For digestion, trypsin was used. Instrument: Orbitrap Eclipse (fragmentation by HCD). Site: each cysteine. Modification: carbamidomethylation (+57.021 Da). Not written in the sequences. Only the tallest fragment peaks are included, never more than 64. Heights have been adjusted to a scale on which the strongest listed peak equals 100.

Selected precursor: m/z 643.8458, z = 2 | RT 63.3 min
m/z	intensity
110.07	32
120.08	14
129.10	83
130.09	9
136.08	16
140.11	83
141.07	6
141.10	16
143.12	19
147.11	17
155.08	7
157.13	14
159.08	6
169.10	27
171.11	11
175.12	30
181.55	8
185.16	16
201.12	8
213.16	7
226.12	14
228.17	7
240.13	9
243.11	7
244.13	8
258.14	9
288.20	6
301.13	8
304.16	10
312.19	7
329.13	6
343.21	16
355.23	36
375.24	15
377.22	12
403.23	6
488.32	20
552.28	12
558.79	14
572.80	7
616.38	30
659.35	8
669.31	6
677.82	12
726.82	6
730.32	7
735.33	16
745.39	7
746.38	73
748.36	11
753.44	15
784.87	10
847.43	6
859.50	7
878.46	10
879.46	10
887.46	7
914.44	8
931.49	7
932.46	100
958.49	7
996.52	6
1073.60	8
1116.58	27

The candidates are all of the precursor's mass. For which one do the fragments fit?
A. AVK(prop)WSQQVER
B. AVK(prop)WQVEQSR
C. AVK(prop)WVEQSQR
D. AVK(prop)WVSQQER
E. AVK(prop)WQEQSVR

(A)
A count of matched b and y ions gives 10 for A, 7 for B, 7 for C, 8 for D and 7 for E.

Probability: 90%
Identified fragments:
- 932.46: y(7)
- 746.38: y(6)
- 355.23: b(3)
- 175.12: y(1)
- 1116.58: y(8)
- 143.12: a(2)
- 558.79: y(8)(2+)
- 171.11: b(2)
- 304.16: y(2)
- 914.44: y(7)-H2O
- 659.35: y(5)
- 403.23: y(3)